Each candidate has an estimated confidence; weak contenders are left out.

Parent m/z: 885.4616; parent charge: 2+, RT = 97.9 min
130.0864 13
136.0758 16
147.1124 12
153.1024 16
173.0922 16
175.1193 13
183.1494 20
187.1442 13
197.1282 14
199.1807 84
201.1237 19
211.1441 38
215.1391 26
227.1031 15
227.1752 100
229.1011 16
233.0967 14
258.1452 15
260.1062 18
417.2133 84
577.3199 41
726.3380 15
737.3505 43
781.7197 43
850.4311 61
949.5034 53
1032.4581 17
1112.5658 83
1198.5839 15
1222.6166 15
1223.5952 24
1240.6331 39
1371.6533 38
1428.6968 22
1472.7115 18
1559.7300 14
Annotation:
147.1124 y1
577.3199 y5
737.3505 y6
850.4311 y7
949.5034 y8
1112.5658 y9
1240.6331 y10
1371.6533 y11
1472.7115 y12
227.1752 b2
130.0864 y1-NH3
258.1452 y2-H2O
1222.6166 y10-H2O
1223.5952 y10-NH3
199.1807 a2
173.0922 internal AT
201.1237 internal SL
233.0967 internal TM
260.1062 internal MQ
417.2133 internal LATM
136.0758 Y immonium
Putative IDs:
  LLATMQYVLC[Carbamidomethyl]TSLEK | 99%
Molecular formula: C78H132N18O24S2
Error: -1.0 ppm
Intensity explained: 73%
Backbone bonds with an ion: 10 of 14
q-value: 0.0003
Protein's organism: Cajanus cajan
Neutral mass: 1768.909 Da
Order taken from the database: T11-E14

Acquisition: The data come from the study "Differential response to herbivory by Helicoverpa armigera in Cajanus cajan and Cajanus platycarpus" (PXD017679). The sample is from Cajanus cajan. The sample: material: leaf. The digest was prepared with trypsin. The experiment used Q Exactive HF as its mass spectrometer.